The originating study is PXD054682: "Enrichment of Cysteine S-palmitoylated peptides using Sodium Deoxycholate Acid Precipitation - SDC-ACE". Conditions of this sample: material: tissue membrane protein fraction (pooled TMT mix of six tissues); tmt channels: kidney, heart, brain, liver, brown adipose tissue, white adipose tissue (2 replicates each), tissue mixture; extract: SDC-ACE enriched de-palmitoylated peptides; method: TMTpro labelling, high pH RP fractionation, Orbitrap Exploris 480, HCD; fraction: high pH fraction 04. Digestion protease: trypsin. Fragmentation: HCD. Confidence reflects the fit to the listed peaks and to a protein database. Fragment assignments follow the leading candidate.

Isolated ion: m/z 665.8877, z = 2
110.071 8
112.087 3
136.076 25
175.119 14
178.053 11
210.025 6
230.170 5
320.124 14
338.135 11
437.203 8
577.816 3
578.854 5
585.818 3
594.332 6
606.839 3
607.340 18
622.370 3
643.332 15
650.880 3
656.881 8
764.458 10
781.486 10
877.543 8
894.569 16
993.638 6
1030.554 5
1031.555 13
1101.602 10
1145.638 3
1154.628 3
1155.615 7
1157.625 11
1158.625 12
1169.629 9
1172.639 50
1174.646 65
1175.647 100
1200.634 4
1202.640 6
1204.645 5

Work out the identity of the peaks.
175.119  y1
781.486  y4
894.569  y5
993.638  y6
578.854  y7^2
622.370  y8^2
338.135  b3
437.203  b4
764.458  y4-17
877.543  y5-17
320.124  b3-18
656.881  precursor-18^2
112.087  immonium R-17
136.076  immonium Y

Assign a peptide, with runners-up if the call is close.
SSYVLSK(tmtpro)SR
Confidence: 99%

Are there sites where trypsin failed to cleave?
Missed after K7; count 1.

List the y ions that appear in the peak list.
y1, y4, y5, y6, y7 and y8.